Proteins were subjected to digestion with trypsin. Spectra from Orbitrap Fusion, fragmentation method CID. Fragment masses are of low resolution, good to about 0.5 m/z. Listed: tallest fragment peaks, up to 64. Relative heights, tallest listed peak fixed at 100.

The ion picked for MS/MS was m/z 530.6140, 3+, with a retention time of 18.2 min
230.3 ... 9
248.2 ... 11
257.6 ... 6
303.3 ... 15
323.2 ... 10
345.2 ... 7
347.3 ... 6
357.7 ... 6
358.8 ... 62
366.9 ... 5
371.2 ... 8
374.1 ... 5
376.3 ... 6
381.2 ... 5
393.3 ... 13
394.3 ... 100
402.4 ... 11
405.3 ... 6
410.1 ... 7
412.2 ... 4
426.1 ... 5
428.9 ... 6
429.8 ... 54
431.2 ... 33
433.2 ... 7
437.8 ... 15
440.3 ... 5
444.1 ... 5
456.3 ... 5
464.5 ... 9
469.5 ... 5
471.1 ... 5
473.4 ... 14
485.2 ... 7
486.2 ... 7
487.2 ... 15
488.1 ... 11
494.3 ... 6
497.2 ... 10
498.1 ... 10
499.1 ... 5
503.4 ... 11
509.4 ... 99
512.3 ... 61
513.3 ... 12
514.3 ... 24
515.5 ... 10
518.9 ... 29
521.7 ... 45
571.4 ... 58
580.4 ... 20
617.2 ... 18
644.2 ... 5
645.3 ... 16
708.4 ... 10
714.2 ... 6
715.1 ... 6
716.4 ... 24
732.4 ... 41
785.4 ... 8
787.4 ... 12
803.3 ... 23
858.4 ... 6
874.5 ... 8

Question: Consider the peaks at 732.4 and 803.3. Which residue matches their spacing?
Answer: The gap is 70.9, which matches alanine (A), residue mass 71.0.

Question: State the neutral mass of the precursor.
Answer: 1588.820 Da, where the mass equals 3 times (m/z − 1.00728).

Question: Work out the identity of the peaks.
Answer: 257.6 = b3^2, 323.2 = b4^2, 358.8 = b5^2, 393.3 = y7-H2O^2, 394.3 = b6^2, 402.4 = y7^2, 429.8 = b7^2, 431.2 = y3, 437.8 = y8^2, 473.4 = y9^2, 487.2 = b8^2, 497.2 = b3-NH3, 512.3 = y4-H2O, 513.3 = y4-H2O M+1, 514.3 = b3, 521.7 = b9-H2O^2, 571.4 = b10-H2O^2, 580.4 = b10^2, 617.2 = y5, 644.2 = b11^2, 645.3 = b4, 708.4 = b12^2, 716.4 = b5, 732.4 = y6, 787.4 = b6, 803.3 = y7, 858.4 = b7

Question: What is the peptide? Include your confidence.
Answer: [TMT6plex]-GGK[Acetyl]MAAADSVQQR (0.99)

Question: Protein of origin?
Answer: Serine/arginine repetitive matrix protein 1 (SRRM1, Q8IYB3), residues 470 to 482.